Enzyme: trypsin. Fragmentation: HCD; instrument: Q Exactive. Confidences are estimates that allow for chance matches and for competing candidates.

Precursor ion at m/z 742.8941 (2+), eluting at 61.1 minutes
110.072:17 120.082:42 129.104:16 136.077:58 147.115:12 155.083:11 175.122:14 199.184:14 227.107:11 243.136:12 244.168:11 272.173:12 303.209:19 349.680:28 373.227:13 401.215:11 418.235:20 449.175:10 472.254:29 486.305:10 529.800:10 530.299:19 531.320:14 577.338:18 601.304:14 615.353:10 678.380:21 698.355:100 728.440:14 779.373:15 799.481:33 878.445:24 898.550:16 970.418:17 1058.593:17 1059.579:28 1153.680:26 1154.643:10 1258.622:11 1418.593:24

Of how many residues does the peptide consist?
14 residues in total.

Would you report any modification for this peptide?
Negative.

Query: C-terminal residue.
R (arginine).

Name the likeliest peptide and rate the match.
DSEPSAVALELPTR
Conf.: 0.99

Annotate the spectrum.
ion	m/z
y1	175.122
y3	373.227
y4	486.305
y5	615.353
y6	728.440
y7	799.481
y8	898.550
y11	1153.680
y11 2+	577.338